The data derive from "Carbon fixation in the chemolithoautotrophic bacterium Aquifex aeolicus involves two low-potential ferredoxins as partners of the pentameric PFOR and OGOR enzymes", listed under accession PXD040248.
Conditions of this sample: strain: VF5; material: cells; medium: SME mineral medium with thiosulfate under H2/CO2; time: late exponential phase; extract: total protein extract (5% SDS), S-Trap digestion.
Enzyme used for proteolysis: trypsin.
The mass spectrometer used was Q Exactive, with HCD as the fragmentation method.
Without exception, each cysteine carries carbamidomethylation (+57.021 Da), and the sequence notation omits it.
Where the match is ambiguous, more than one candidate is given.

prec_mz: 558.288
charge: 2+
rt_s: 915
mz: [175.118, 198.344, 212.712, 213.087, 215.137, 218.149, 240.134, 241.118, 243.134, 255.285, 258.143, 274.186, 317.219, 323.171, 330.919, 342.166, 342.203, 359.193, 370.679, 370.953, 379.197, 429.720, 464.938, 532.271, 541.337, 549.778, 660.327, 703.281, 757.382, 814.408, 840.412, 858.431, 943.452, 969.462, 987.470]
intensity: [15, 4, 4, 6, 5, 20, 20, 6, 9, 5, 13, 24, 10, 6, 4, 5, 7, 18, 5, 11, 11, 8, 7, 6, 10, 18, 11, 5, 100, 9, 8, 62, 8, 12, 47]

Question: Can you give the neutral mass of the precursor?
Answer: 1114.561 Da, i.e. (m/z − 1.00728) × 2.

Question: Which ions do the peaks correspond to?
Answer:
y1 175.118
y2 274.186
y4 532.271
y5 660.327
y6 757.382
y6^2 379.197
y7 858.431
y7^2 429.720
y8 987.470
b2 258.143
b3 359.193
y6-17^2 370.679
y7-18 840.412
y8-18 969.462
b2-18 240.134
b2-17 241.118
b3-17 342.166
precursor-17^2 549.778

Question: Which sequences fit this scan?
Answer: {"KETPQEEVR": 0.99}

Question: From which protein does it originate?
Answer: Flagellar motor switch protein FliN (fliN, O67495), residues 13 to 21.

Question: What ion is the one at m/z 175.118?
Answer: m/z 175.118 = y1; the last residue (R), charge 1+.

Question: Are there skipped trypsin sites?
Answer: The missed-cleavage count is 1, with no cut after K1.

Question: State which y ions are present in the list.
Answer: y1, y2, y4, y5, y6, y7 and y8.